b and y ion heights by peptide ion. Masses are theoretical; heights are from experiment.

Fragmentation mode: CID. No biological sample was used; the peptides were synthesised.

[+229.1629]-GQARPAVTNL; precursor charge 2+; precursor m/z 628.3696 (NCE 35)
"287.192","3" <b1>
"347.193","1" <y3>
"405.743","3" <b6^2>
"415.250","4" <b2>
"455.277","10" <b7^2>
"486.287","4" <b3>
"505.801","11" <b8^2>
"562.822","100" <b9^2>
"614.351","10" <y6>
"642.388","10" <b4>
"770.452","3" <y7>
"841.489","4" <y8>
"909.547","7" <b7>
"969.548","5" <y9>
"1010.594","4" <b8>

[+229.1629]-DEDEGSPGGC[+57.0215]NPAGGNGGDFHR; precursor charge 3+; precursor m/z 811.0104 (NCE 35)
"230.127","3" <y3^2>
"312.178","9" <y2>
"345.197","3" <b1>
"430.194","1" <y8^2>
"458.705","15" <y9^2>
"459.246","23" <y3>
"474.240","3" <b2>
"494.223","3" <y10^2>
"542.750","35" <y11^2>
"574.273","8" <y4>
"589.267","26" <b3>
"599.771","3" <y12^2>
"631.295","8" <y5>
"679.786","11" <y13^2>
"688.316","25" <y6>
"708.297","5" <y14^2>
"718.309","19" <b4>
"736.808","4" <y15^2>
"775.331","48" <b5>
"785.334","100" <y16^2>
"802.359","21" <y7>
"828.850","8" <y17^2>
"857.361","9" <y18^2>
"859.381","16" <y8>
"862.363","95" <b6>
"916.402","59" <y9>
"979.396","6" <y20^2>
"987.439","16" <y10>
"1016.437","7" <b8>
"1043.917","4" <y21^2>
"1073.458","8" <b9>
"1084.492","59" <y11>
"1128.956","12" <b21^2>
"1198.535","14" <y12>
"1233.489","12" <b10>
"1347.532","29" <b11>
"1358.565","4" <y13>
"1472.608","1" <y15>
"1515.622","3" <b13>
"1572.643","3" <b14>

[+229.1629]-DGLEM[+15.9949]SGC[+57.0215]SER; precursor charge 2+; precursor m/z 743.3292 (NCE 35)
"304.162","3" <y2>
"345.197","100" <b1>
"391.194","7" <y3>
"402.219","12" <b2>
"486.181","4" <y8^2>
"515.303","30" <b3>
"551.224","4" <y4>
"608.246","15" <y5>
"644.345","80" <b4>
"695.278","19" <y6>
"791.381","13" <b5>
"842.313","40" <y7>
"878.413","10" <b6>
"935.434","12" <b7>
"971.356","13" <y8>
"1084.440","5" <y9>
"1095.465","18" <b8>
"1141.461","88" <y10>
"1182.497","6" <b9>
"1311.539","42" <b10>

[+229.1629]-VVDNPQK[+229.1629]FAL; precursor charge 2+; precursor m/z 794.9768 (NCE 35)
"329.239","16" <b1>
"428.307","10" <b2>
"543.334","100" <b3>
"620.377","43" <b7^2>
"657.377","19" <b4>
"693.911","52" <b8^2>
"707.465","11" <y4>
"729.429","42" <b9^2>
"754.430","2" <b5>
"835.524","3" <y5>
"882.488","5" <b6>
"932.577","23" <y6>
"1046.620","82" <y7>
"1161.646","13" <y8>
"1260.715","16" <y9>

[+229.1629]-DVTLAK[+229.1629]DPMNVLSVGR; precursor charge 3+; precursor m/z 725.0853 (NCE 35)
"345.197","7" <b1>
"418.241","1" <y4>
"444.266","3" <b2>
"531.325","2" <y5>
"543.850","5" <b6^2>
"544.282","6" <y10^2>
"545.313","4" <b3>
"601.363","100" <b7^2>
"630.393","2" <y6>
"658.397","4" <b4>
"715.410","1" <b9^2>
"729.434","2" <b5>
"744.436","2" <y7>
"758.429","6" <y12^2>
"772.431","8" <b10^2>
"814.971","3" <y13^2>
"821.966","8" <b11^2>
"865.495","5" <y14^2>
"878.508","5" <b12^2>
"915.029","8" <y15^2>
"922.024","1" <b13^2>
"972.530","77" <y9>
"1000.069","5" <b15^2>
"1087.556","2" <y10>
"1201.719","1" <b7>

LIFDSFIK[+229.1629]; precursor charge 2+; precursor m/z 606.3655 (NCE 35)
"227.175","10" <b2>
"374.244","4" <b3>
"376.276","89" <y1>
"489.271","100" <b4>
"493.281","45" <y6^2>
"549.823","3" <y7^2>
"576.303","19" <b5>
"636.428","29" <y3>
"723.460","62" <y4>
"836.455","38" <b7>
"838.487","20" <y5>
"985.556","24" <y6>

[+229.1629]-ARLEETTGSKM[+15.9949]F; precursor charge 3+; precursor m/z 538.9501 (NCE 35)
"166.086","3" <y1>
"229.158","2" <b2^2>
"301.207","20" <b1>
"313.122","13" <y2>
"350.221","1" <b4^2>
"394.186","1" <y7^2>
"414.742","3" <b5^2>
"441.217","3" <y3>
"457.308","8" <b2>
"458.708","5" <y8^2>
"465.266","17" <b6^2>
"515.790","7" <b7^2>
"523.229","13" <y9^2>
"528.249","2" <y4>
"544.301","1" <b8^2>
"587.817","5" <b9^2>
"651.864","100" <b10^2>
"657.822","1" <y11^2>
"686.318","2" <y6>
"725.382","16" <b11^2>